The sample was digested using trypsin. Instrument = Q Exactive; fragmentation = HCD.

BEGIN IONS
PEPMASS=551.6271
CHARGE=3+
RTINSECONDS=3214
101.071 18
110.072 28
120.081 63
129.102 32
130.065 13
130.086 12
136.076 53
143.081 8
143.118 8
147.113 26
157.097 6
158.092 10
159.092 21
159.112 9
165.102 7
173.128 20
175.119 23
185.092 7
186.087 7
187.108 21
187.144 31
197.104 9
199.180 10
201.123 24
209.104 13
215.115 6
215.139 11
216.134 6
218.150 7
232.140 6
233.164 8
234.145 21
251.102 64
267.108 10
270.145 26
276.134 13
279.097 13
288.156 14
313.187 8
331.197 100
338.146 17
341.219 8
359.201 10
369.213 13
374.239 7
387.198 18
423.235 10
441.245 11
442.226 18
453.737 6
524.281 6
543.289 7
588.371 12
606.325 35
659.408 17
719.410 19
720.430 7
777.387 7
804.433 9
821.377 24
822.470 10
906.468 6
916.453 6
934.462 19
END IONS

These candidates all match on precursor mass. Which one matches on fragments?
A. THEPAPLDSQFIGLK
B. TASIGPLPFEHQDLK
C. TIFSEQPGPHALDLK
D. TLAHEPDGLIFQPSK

The answer is D. Matched b and y ions: 2 for A, 2 for B, 2 for C and 10 for D.

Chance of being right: 0.99
Annotated peaks: 101.071 Imm-Q, 110.072 Imm-H, 120.081 Imm-F, 129.102 y1-H2O, 130.086 y1-NH3, 147.113 y1, 157.097 y3-H2O 2+, 185.092 int PS, 187.144 a2, 209.104 int AH, 215.139 b2, 216.134 y2-H2O, 234.145 y2, 267.108 int HE, 276.134 int FQ, 313.187 y3-H2O, 331.197 y3, 338.146 int AHE, 423.235 b4, 441.245 y4-H2O, 442.226 y4-NH3, 524.281 b10 2+, 606.325 y5, 719.410 y6, 821.377 b8, 906.468 a9, 916.453 b9-H2O, 934.462 b9